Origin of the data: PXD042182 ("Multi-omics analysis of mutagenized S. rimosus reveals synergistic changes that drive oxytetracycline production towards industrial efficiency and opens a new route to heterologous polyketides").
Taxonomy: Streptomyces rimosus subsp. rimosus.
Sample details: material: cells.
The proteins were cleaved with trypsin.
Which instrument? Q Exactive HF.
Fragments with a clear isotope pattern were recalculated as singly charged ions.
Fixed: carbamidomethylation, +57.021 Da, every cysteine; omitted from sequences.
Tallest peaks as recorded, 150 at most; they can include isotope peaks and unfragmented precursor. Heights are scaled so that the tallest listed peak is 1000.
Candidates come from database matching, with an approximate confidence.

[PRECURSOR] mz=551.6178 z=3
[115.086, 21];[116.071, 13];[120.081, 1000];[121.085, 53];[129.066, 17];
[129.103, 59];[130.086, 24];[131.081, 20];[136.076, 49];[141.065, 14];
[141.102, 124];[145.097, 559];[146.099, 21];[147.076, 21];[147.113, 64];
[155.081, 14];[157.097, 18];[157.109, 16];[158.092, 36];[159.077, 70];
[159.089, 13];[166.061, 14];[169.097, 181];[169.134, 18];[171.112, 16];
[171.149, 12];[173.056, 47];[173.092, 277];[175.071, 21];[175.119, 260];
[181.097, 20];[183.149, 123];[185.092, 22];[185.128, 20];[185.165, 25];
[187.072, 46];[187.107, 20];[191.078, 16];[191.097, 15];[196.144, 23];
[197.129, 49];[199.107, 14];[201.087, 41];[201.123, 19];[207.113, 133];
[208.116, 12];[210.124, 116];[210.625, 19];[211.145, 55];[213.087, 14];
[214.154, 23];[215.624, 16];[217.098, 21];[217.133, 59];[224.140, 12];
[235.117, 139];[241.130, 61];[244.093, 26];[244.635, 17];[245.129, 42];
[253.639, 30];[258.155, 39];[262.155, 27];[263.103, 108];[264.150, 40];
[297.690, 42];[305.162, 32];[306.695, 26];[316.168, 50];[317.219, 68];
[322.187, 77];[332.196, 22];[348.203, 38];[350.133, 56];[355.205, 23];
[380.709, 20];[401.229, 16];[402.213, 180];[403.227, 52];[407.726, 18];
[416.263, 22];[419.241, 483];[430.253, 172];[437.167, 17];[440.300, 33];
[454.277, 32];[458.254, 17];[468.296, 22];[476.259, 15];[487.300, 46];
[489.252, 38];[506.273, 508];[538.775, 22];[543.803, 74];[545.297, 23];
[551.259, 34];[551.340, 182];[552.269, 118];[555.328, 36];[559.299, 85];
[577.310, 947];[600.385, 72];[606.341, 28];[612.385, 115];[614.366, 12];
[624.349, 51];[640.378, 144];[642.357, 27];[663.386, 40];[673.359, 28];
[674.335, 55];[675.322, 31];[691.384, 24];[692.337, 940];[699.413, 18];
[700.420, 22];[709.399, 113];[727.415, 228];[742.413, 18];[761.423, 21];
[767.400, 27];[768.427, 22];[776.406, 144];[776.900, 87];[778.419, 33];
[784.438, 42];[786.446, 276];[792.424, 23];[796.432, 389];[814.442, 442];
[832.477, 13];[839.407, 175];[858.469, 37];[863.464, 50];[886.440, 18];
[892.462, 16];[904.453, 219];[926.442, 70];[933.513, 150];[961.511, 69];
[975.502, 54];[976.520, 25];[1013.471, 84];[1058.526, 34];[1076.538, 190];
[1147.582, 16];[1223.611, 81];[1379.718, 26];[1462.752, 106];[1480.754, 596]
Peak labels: 120.08 [imm. F] | 577.31 [y5] | 692.34 [y6] | 1480.75 [y13] | 145.10 [a2] | 506.27 [y4] | 419.24 [y3] | 814.44 [b8] | 796.43 [b8-H2O] | 173.09 [b2] | 786.45 [a8] | 175.12 [y1] | 727.42 [b7] | 1076.54 [b10] | 402.21 [y3-NH3] | 839.41 [y7] | 933.51 [a9] | 776.41 [y14 2+] | 640.38 [b6] | 207.11 [b4-NH3 2+] | 183.15 [int PI-CO] | 210.12 [y3 2+] | 612.39 [a6] | 709.40 [b7-H2O] | 263.10 [int FD] | 1462.75 [y13-H2O] | 559.30 [y5-H2O] | 1013.47 [y9] | 1223.61 [y11] | 322.19 [y2] | 926.44 [y8] | 159.08 [int AS] | 961.51 [b9] | 350.13 [int SFD] | 211.15 [int PI] | 121.09 [imm. F isotope] | 187.07 [int DA] | 245.13 [y4-NH3 2+] | 264.15 [b5 2+] | 258.16 [int TR] | 158.09 [y1-NH3] | 1058.53 [b10-H2O] | 305.16 [y2-NH3] | 454.28 [int RPIS] | 253.64 [y4 2+] | 767.40 [y14-H2O 2+] | 1379.72 [y12] | 355.21 [b7-H2O 2+] | 468.30 [int TRPI] | 538.78 [b10 2+] | 185.09 [int SP] | 175.07 [int SS] | 146.10 [a2 isotope] | 147.08 [int SS-CO] | 131.08 [int AS-CO] | 210.63 [y3 2+ isotope] | 201.12 [int IS] | 407.73 [b8 2+] | 699.41 [a7] | 157.10 [int SP-CO] | 437.17 [int SSFD] | 244.64 [y4-H2O 2+] | 401.23 [y3-H2O] | 157.11 [y1-H2O] | 215.62 [b4 2+] | 1147.58 [b11] | 141.07 [int AS-H2O] | 155.08 [b2-H2O]
Matches:
  TATRPISSFDASPFR	very strong, 99%
Modified residues: none
Error: -0.2 ppm
Explained intensity: 74%
Bonds covered: 14 of 14
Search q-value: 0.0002
Protein match: Actinorhodin polyketide putative beta-ketoacyl synthase 1 (SRIMR7_02395, A0ABY3YSM3)
Species: Streptomyces rimosus